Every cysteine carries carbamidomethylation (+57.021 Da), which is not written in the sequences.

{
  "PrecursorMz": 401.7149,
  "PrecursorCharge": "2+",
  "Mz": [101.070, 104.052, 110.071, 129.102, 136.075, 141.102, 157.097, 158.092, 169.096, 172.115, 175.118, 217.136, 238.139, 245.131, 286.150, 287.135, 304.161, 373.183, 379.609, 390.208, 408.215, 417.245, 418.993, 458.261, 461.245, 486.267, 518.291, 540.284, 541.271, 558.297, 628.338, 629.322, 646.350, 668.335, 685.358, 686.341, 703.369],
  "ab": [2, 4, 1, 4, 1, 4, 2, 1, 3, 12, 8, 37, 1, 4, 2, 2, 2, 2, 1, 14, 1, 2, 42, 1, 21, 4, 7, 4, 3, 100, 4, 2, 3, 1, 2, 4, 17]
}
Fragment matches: 175.118 [y1 +R]; 390.208 [y3 +SQ]; 461.245 [y4 +A]; 558.297 [y5 +P]; 245.131 [b2 +MI]; 158.092 [y1-NH3]; 286.150 [y2-NH3]; 373.183 [y3-NH3]; 540.284 [y5-H2O]; 541.271 [y5-NH3]; 217.136 [a2]; 141.102 [PA-CO internal]; 169.096 [PA internal]; 287.135 [ASQ internal]; 101.070 [immonium Q]; 104.052 [immonium M]
Candidate: MIPASQR - almost certain
Chemical formula: C33H59N11O10S
Calculated monoisotopic mass: 801.4167 Da
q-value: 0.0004
Protein: ATPase family AAA domain-containing protein 2 (ATAD2, Q6PL18)
Location: 686-692
Protein's organism: Homo sapiens

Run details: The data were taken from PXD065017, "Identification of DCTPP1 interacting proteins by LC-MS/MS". Sample from Homo sapiens. Recorded for this sample: strain: HTR-8/SVneo; material: cell lysate; treatment: anti-HA immunoprecipitation; extract: anti-HA immunoprecipitate, in-gel tryptic digest. Digested with trypsin. The instrument used was Orbitrap Eclipse. Peaks come from MaxQuant's processed lists, in which most multiply charged fragments are given as 1+.